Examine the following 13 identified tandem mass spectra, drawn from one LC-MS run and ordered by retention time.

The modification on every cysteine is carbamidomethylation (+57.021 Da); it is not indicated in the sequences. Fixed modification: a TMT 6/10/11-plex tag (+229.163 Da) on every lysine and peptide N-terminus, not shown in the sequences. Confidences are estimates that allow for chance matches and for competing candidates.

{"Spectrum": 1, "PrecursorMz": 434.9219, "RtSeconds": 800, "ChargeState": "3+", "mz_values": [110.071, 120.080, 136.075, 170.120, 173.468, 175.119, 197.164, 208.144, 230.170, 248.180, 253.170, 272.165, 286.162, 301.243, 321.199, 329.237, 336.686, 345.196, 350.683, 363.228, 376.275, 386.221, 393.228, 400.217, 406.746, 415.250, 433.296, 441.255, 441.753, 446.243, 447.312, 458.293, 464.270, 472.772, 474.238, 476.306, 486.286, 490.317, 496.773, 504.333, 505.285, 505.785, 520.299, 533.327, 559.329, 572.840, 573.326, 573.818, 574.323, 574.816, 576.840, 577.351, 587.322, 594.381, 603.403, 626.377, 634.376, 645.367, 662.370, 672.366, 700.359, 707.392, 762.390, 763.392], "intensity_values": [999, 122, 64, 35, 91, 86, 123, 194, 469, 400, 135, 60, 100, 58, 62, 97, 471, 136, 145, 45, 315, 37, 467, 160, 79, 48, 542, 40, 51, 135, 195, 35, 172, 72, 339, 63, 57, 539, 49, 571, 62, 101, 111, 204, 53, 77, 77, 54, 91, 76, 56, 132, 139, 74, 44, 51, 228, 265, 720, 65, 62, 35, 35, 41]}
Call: VFGEHAGK [0.99]
Precursor mass error: -4.5 ppm
Share of listed intensity explained: 43%
Source protein: RRM domain-containing protein (CTHT_0073280, G0SHT3)
Protein positions: 400-407
What each peak is: {"immonium H": 110.071, "immonium F": 120.080, "cleaved tag": 230.170, "a1": 301.243, "y4^2+": 321.199, "b1": 329.237, "y1": 376.275, "b5^2+": 400.217, "y2": 433.296, "b2-H2O": 458.293, "b2": 476.306, "y3": 504.333, "b3": 533.327, "a4": 634.376, "b4": 662.370}

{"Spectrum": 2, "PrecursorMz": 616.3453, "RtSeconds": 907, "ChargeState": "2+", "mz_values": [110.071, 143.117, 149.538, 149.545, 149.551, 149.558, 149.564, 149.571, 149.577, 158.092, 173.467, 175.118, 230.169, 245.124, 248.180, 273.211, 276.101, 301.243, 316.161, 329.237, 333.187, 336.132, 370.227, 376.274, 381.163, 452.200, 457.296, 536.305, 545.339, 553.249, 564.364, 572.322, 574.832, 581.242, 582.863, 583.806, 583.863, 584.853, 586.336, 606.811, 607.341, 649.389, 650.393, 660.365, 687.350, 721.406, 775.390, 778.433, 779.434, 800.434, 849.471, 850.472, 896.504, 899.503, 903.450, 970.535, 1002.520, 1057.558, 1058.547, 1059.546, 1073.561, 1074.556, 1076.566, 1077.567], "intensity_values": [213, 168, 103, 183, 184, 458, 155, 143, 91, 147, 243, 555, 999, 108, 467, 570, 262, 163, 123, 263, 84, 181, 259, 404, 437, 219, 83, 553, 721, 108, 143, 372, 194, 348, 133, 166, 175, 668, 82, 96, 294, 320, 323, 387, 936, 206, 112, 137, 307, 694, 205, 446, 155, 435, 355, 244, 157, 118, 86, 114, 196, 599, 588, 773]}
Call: VQDDLVASR [0.99]
Precursor mass error: -0.9 ppm
Share of listed intensity explained: 37%
Source protein: Uncharacterized protein (CTHT_0074280, G0SI29)
Protein positions: 665-673
What each peak is: {"y1-NH3": 158.092, "y1": 175.118, "cleaved tag": 230.169, "y2-NH3": 245.124, "a1": 301.243, "y3-NH3": 316.161, "b1": 329.237, "y3": 333.187, "b2": 457.296, "y5": 545.339, "b3": 572.322, "prec-H2O^2+": 607.341, "y6": 660.365, "b4": 687.350, "y7": 775.390, "b5": 800.434, "b6": 899.503, "y8": 903.450, "b7": 970.535}

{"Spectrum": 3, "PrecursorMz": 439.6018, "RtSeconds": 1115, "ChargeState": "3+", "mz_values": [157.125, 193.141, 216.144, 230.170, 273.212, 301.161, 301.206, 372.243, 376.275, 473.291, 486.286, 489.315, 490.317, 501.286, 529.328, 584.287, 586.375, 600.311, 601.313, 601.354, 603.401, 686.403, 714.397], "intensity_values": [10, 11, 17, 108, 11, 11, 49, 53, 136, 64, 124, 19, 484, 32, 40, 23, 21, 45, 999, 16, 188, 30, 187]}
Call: AANDLLNK [0.99]
Precursor mass error: -2.3 ppm
Share of listed intensity explained: 90%
Source protein: Mitochondrial outer membrane protein porin (CTHT_0063120, G0SEB1)
Protein positions: 12-19
What each peak is: {"cleaved tag": 230.170, "a1": 273.212, "b1": 301.206, "b2": 372.243, "y1": 376.275, "b3": 486.286, "y2": 490.317, "b4-NH3": 584.287, "y3-NH3": 586.375, "b4": 601.313, "y3": 603.401, "a5": 686.403, "b5": 714.397}

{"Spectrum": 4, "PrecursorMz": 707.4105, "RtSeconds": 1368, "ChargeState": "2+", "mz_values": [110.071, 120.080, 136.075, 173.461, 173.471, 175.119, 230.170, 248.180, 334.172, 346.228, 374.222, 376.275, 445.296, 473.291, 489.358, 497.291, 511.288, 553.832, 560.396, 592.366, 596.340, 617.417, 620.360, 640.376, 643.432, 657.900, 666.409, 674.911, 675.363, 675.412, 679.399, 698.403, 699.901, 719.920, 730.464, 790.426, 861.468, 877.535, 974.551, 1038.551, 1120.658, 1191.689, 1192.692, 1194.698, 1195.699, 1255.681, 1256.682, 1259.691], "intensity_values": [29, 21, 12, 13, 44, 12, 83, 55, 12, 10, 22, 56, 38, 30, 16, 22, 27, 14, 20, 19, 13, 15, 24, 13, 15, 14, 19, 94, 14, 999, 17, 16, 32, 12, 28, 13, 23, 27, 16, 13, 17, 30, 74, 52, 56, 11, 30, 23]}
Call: GSVFSM(+15.99)ALK [0.90]
Precursor mass error: -2.7 ppm
Share of listed intensity explained: 66%
Source protein: Aminopeptidase (CTHT_0067310, G0SGR7)
Protein positions: 714-722
What each peak is: {"immonium F": 120.080, "cleaved tag": 230.170, "a2": 346.228, "b2": 374.222, "y1": 376.275, "a3": 445.296, "b3": 473.291, "y2": 489.358, "y3": 560.396, "a4": 592.366, "b4": 620.360, "y4-CH4SO": 643.432, "prec-CH4SO^2+": 675.412, "prec-H2O^2+": 698.403, "y5-CH4SO": 730.464, "b6-CH4SO": 790.426, "b7-CH4SO": 861.468, "y6-CH4SO": 877.535, "b8-CH4SO": 974.551, "b8": 1038.551}

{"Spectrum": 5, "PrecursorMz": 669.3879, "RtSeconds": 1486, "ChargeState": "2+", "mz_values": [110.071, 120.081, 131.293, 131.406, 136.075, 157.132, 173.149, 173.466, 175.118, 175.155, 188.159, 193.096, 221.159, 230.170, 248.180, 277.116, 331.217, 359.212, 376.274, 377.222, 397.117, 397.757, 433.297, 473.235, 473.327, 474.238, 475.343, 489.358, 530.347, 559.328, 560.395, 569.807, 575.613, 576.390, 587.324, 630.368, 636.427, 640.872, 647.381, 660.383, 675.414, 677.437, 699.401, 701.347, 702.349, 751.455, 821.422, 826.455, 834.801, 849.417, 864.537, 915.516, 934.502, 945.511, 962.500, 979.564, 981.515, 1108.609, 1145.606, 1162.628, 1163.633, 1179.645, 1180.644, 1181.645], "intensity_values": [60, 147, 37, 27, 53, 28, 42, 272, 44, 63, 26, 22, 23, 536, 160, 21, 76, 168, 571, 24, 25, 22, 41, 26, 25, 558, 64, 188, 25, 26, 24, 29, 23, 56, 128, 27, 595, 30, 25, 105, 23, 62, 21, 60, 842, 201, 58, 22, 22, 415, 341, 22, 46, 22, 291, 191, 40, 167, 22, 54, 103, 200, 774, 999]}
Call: EDIDFIK [0.99]
Precursor mass error: -2.4 ppm
Share of listed intensity explained: 58%
Source protein: Carbonic anhydrase (CTHT_0069120, G0SH88)
Protein positions: 133-139
What each peak is: {"immonium F": 120.081, "cleaved tag": 230.170, "a1": 331.217, "b1": 359.212, "y1": 376.274, "b2": 474.238, "y2": 489.358, "a3": 559.328, "b3": 587.324, "y3": 636.427, "prec-H2O^2+": 660.383, "b4": 702.349, "y4": 751.455, "a5": 821.422, "b5": 849.417, "y5": 864.537, "a6": 934.502, "b6": 962.500, "y6": 979.564}

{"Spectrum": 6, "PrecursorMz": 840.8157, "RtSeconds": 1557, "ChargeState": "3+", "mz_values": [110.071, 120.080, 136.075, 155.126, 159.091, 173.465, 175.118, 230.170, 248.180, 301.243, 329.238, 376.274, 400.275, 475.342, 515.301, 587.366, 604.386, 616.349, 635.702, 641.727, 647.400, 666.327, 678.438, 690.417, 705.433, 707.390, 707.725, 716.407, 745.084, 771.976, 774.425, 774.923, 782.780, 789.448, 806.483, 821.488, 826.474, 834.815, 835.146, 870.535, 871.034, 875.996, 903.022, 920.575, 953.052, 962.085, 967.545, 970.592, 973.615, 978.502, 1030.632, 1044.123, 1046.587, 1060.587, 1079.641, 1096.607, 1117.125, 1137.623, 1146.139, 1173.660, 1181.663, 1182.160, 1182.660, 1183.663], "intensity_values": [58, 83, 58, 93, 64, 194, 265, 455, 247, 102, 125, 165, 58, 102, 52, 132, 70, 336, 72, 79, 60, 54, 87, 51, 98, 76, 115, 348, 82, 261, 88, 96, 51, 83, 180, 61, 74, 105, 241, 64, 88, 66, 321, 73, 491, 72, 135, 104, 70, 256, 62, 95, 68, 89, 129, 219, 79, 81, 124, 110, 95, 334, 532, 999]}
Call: VATDKPKDFDEWILR [0.99]
Precursor mass error: -4.1 ppm
Share of listed intensity explained: 47%
Source protein: UDP-galactopyranose mutase-like protein (CTHT_0002740, G0RZF1)
Protein positions: 132-146
What each peak is: {"immonium F": 120.080, "immonium W": 159.091, "y1": 175.118, "cleaved tag": 230.170, "a1": 301.243, "b1": 329.238, "b2": 400.275, "y4": 587.366, "b4": 616.349, "y13^3+": 707.725, "y5": 716.407, "b8^2+": 771.976, "y10^2+": 774.425, "y10^2+ 13C": 774.923, "prec-H2O^3+": 834.815, "prec-NH3^3+": 835.146, "b10^2+": 903.022, "y11^2+": 953.052, "b11^2+": 967.545, "b5": 973.615, "y7": 978.502, "b12^2+": 1060.587, "y14^2+": 1096.607, "b13^2+": 1117.125, "b14^2+": 1173.660}

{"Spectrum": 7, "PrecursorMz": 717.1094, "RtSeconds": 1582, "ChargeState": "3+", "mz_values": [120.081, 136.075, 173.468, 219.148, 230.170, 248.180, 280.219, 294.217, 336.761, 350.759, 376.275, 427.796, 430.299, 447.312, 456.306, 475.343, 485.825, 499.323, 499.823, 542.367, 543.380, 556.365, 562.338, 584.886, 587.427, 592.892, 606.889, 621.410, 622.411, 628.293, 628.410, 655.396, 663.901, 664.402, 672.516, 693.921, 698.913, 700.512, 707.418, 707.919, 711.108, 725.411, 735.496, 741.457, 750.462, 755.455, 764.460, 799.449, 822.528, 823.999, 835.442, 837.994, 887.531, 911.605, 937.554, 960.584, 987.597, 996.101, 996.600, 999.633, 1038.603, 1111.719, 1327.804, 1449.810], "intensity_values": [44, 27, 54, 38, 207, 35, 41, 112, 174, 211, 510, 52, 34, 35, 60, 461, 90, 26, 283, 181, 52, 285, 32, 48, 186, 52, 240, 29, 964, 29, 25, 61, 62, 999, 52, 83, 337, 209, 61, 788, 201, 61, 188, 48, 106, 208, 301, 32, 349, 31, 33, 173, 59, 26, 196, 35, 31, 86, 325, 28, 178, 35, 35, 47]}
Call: KIPGGSLTDSIFVK [0.99]
Precursor mass error: -2.9 ppm
Share of listed intensity explained: 81%
Source protein: T-complex protein 1 subunit eta (CTHT_0018870, G0S2X8)
Protein positions: 222-235
What each peak is: {"immonium F": 120.081, "cleaved tag": 230.170, "b1^2+": 294.217, "b2^2+": 350.759, "y1": 376.275, "b4^2+": 427.796, "b5^2+": 456.306, "y2": 475.343, "b6^2+": 499.823, "b7^2+": 556.365, "b1": 587.427, "b8^2+": 606.889, "y3": 622.411, "b9-H2O^2+": 655.396, "b9^2+": 664.402, "a2": 672.516, "b10-H2O^2+": 698.913, "b2": 700.512, "b10^2+": 707.919, "prec-H2O^3+": 711.108, "y12^2+": 725.411, "y4": 735.496, "b11-H2O^2+": 755.455, "b11^2+": 764.460, "y5": 822.528, "b12^2+": 837.994, "b13^2+": 887.531, "b5": 911.605, "y6": 937.554, "y7": 1038.603, "b7": 1111.719, "b9": 1327.804, "y12": 1449.810}

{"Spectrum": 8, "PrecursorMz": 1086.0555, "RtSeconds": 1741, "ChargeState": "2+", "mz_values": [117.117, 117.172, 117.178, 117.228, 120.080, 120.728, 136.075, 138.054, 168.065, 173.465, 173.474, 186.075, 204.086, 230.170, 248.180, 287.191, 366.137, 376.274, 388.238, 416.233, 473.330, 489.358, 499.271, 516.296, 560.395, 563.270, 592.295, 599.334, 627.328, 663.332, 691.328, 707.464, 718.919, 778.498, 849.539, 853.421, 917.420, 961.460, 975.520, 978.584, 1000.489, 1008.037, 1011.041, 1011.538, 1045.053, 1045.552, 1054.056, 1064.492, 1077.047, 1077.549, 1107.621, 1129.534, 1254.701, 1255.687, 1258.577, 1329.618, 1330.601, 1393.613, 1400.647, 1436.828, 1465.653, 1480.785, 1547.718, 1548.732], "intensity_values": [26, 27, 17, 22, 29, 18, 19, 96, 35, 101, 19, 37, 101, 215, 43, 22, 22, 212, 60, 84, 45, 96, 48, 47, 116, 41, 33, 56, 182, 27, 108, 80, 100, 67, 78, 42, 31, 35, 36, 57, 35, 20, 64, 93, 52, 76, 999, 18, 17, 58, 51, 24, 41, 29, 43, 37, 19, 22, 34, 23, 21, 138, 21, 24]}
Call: GEM(+15.99)QPEFEEAAFALK [0.99]
Precursor mass error: -2.6 ppm
Share of listed intensity explained: 70%
Source protein: Peptidyl-prolyl cis-trans isomerase (CTHT_0021760, G0S3M2)
Protein positions: 151-165
What each peak is: {"immonium F": 120.080, "cleaved tag": 230.170, "b1": 287.191, "y1": 376.274, "a2": 388.238, "b2": 416.233, "y2": 489.358, "b3-CH4SO": 499.271, "y3": 560.395, "b3": 563.270, "b4-CH4SO": 627.328, "a4": 663.332, "b4": 691.328, "y4": 707.464, "y5": 778.498, "y6": 849.539, "b6-CH4SO": 853.421, "b6": 917.420, "y7": 978.584, "b7-CH4SO": 1000.489, "prec-CH4SO^2+": 1054.056, "b7": 1064.492, "prec-H2O^2+": 1077.047, "prec-NH3^2+": 1077.549, "y8": 1107.621, "b8-CH4SO": 1129.534, "y9": 1254.701, "b9-CH4SO": 1258.577, "b10-CH4SO": 1329.618, "b10": 1393.613, "b11-CH4SO": 1400.647, "y11": 1480.785, "b12-CH4SO": 1547.718, "b12-CH4SO 13C": 1548.732}

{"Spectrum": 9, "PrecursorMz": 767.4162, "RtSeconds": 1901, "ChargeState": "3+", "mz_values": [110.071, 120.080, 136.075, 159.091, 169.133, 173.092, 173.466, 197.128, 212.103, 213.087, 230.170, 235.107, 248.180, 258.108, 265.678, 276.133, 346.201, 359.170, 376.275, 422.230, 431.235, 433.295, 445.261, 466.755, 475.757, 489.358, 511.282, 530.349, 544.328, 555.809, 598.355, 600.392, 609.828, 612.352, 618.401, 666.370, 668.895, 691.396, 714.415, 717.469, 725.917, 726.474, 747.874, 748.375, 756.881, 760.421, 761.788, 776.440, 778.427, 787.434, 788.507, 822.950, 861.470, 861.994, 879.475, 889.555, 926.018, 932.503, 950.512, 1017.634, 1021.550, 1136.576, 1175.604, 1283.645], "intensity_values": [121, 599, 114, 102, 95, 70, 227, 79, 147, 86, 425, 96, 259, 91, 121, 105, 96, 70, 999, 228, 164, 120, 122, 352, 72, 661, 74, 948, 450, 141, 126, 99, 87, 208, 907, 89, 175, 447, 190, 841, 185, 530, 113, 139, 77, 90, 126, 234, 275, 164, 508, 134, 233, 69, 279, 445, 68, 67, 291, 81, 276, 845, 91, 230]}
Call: SQVFSTAADFQTAVEIK [0.90]
Precursor mass error: -8.6 ppm
Share of listed intensity explained: 59%
Source protein: Iron-sulfur cluster biogenesis chaperone, mitochondrial (CTHT_0033740, G0S5V3)
Protein positions: 457-473
What each peak is: {"immonium F": 120.080, "int TA": 173.092, "cleaved tag": 230.170, "int FS": 235.107, "int AAD": 258.108, "int FQ": 276.133, "y1": 376.275, "b2": 445.261, "y2": 489.358, "b3": 544.328, "y3-H2O": 600.392, "y3": 618.401, "b4": 691.396, "y4": 717.469, "b5-H2O": 760.421, "b5": 778.427, "y5": 788.507, "b6-H2O": 861.470, "b6": 879.475, "y6": 889.555, "b7-H2O": 932.503, "b7": 950.512, "b8": 1021.550, "b9": 1136.576, "b10": 1283.645}

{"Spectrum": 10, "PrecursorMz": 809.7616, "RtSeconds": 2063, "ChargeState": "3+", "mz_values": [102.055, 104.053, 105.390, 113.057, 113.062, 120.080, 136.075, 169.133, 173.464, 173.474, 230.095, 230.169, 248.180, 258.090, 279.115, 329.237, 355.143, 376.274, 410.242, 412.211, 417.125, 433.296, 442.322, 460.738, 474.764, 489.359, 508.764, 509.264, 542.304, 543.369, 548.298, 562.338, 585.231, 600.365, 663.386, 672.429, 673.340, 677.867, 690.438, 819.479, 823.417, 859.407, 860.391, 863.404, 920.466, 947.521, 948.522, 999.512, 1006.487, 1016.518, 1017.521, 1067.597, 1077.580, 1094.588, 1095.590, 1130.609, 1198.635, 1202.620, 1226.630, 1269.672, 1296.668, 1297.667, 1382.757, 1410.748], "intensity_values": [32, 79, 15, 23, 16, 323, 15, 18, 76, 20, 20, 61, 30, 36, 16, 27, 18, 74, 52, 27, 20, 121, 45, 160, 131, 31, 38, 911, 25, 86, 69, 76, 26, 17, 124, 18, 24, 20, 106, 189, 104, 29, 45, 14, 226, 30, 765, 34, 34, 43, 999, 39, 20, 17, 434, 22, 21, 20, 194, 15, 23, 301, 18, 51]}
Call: VLTFEEFMAIPPCTEGK [0.99]
Precursor mass error: -0.1 ppm
Share of listed intensity explained: 87%
Source protein: Uncharacterized protein (CTHT_0060070, G0SEX8)
Protein positions: 62-78
What each peak is: {"immonium E": 102.055, "immonium M": 104.053, "immonium F": 120.080, "int PC-CO": 230.095, "cleaved tag": 230.169, "int PC": 258.090, "int FM": 279.115, "b1": 329.237, "int PPC": 355.143, "y1": 376.274, "y5^2+": 412.211, "y2": 433.296, "b2": 442.322, "y6^2+": 460.738, "y7^2+": 509.264, "b3": 543.369, "y3": 562.338, "int PPCTE": 585.231, "y4": 663.386, "b4-H2O": 672.429, "b4": 690.438, "b5": 819.479, "y5": 823.417, "y6": 920.466, "b6": 948.522, "y7-H2O": 999.512, "y7": 1017.521, "a7": 1067.597, "b7-H2O": 1077.580, "b7": 1095.590, "y8": 1130.609, "a8": 1198.635, "b8": 1226.630, "a9": 1269.672, "b9": 1297.667, "a10": 1382.757, "b10": 1410.748}

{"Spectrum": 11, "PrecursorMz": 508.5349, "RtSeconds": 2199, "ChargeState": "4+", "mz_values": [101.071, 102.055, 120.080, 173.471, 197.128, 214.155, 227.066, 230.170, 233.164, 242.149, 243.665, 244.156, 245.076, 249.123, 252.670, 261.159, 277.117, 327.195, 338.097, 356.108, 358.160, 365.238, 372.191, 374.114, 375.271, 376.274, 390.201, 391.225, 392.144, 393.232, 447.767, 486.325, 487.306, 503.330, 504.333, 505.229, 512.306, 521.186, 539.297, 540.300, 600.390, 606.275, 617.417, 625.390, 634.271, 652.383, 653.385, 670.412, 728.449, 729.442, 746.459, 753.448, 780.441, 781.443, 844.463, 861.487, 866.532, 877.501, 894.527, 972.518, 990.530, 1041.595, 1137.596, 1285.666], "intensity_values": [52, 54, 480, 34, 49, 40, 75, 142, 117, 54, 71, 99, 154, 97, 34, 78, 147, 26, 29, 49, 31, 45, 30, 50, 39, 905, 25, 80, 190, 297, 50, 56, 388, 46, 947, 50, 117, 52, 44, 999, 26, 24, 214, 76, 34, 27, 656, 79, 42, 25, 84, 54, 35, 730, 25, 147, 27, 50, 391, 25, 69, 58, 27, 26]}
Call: YFIQLFEDELQK [0.99]
Precursor mass error: -1.2 ppm
Share of listed intensity explained: 91%
Source protein: Tyrosinase copper-binding domain-containing protein (CTHT_0018720, G0S2W4)
Protein positions: 129-140
What each peak is: {"immonium Q": 101.071, "immonium E": 102.055, "immonium F": 120.080, "int IQ-CO": 214.155, "int ED-H2O": 227.066, "cleaved tag": 230.170, "int FI-CO": 233.164, "int IQ": 242.149, "y2-NH3^2+": 244.156, "int ED": 245.076, "int FE-CO": 249.123, "y2^2+": 252.670, "int FI": 261.159, "int FE": 277.117, "int DEL": 358.160, "a1": 365.238, "int LFE-H2O": 372.191, "y1": 376.274, "int LFE": 390.201, "int FED": 392.144, "b1": 393.232, "y2-H2O": 486.325, "y2-NH3": 487.306, "y2": 504.333, "int LFED": 505.229, "a2": 512.306, "int FEDE": 521.186, "b2": 540.300, "y3-NH3": 600.390, "y3": 617.417, "a3": 625.390, "b3": 653.385, "y4-H2O": 728.449, "y4": 746.459, "a4": 753.448, "b4": 781.443, "y5-NH3": 844.463, "y5": 861.487, "a5": 866.532, "b5-NH3": 877.501, "b5": 894.527, "y6-H2O": 972.518, "y6": 990.530, "b6": 1041.595, "y7": 1137.596, "b8": 1285.666}

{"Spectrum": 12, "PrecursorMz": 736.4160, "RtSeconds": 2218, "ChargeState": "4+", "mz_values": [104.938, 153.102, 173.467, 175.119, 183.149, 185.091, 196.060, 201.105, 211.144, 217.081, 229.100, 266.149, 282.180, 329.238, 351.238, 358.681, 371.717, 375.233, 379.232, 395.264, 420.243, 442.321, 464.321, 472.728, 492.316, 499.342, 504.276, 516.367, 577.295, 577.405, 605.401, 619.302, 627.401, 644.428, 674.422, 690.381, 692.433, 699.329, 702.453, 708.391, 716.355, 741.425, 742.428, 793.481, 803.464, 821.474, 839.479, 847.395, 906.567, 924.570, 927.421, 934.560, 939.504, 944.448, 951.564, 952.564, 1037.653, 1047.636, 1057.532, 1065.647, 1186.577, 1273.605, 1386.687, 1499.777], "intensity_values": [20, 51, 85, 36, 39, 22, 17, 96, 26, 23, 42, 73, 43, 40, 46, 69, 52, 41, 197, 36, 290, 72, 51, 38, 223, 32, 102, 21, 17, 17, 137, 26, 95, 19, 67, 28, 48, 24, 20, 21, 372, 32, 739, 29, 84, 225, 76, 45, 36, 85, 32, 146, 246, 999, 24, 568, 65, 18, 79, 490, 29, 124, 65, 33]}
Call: VLGQDPLIPPALLISEIPMPDESLR [0.99]
Precursor mass error: -1.8 ppm
Share of listed intensity explained: 84%
Source protein: Phospho-2-dehydro-3-deoxyheptonate aldolase (CTHT_0044960, G0S988)
Protein positions: 16-40
What each peak is: {"y1": 175.119, "int PL-CO": 183.149, "int PM-CO": 201.105, "int PL": 211.144, "int SE": 217.081, "int PM": 229.100, "int PPA": 266.149, "int PAL": 282.180, "b1": 329.238, "y6^2+": 358.681, "y3": 375.233, "int IPPA": 379.232, "int PALL": 395.264, "b2": 442.321, "y8^2+": 472.728, "int PPALL": 492.316, "b3": 499.342, "y4": 504.276, "int PPALLI": 605.401, "y5": 619.302, "b4": 627.401, "y6-NH3": 699.329, "y6": 716.355, "b5": 742.428, "b6-H2O": 821.474, "b6": 839.479, "y7": 847.395, "a7": 924.570, "y8-NH3": 927.421, "b7-H2O": 934.560, "y17^2+": 939.504, "y8": 944.448, "b7": 952.564, "a8": 1037.653, "b8-H2O": 1047.636, "y9": 1057.532, "b8": 1065.647, "y10": 1186.577, "y11": 1273.605, "y12": 1386.687, "y13": 1499.777}

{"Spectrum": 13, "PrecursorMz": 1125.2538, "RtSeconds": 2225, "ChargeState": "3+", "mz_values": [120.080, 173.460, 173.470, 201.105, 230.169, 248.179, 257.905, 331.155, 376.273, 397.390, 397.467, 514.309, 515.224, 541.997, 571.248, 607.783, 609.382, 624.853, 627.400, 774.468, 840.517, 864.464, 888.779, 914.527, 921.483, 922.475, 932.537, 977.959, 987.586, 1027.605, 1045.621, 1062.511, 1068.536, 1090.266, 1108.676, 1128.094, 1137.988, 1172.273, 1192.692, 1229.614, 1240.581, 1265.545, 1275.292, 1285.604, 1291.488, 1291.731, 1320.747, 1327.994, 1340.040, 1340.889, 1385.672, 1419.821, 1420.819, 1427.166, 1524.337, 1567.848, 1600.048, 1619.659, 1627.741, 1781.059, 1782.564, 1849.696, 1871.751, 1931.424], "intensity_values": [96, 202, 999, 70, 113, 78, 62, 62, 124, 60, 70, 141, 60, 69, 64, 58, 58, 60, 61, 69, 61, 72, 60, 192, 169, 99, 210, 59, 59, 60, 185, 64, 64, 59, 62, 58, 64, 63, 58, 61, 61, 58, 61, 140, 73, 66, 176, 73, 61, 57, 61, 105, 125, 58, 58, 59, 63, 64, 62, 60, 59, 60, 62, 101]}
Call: GILNFASIFQVPMVGADVCGFGGSTNEK [0.90]
Precursor mass error: +4.3 ppm
Share of listed intensity explained: 37%
Source protein: Probable alpha/beta-glucosidase agdC (CTHT_0050770, G0SD45)
Protein positions: 634-661
What each peak is: {"immonium F": 120.080, "cleaved tag": 230.169, "y1": 376.273, "int PMVGAD": 571.248, "b4-H2O": 609.382, "b4": 627.400, "b5": 774.468, "y6": 864.464, "b7-H2O": 914.527, "y7": 921.483, "b7": 932.537, "y17^2+": 977.959, "b8-H2O": 1027.605, "b8": 1045.621, "y8": 1068.536, "b9": 1192.692, "y10": 1285.604, "b10": 1320.747, "b11": 1419.821, "b11 13C": 1420.819, "y14": 1627.741}

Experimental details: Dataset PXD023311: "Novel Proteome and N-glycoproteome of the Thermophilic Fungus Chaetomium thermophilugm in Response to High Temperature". Source species: Thermochaetoides thermophila. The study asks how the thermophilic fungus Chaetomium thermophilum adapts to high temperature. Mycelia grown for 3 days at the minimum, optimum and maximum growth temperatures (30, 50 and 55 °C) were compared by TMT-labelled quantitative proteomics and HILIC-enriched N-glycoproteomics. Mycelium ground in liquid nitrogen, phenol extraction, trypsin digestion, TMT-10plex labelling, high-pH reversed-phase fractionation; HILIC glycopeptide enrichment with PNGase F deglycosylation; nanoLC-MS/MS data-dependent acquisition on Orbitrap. Recorded for this sample: strain: CGMCC 3.17990; material: mycelium; medium: CCM medium; time: 3 days growth; temperature: 30, 50 and 55 °C mixed in one TMT set; fraction: 7. Protein cleavage by trypsin. The peptide ions were fragmented by HCD; the mass spectrometer was Q Exactive Plus.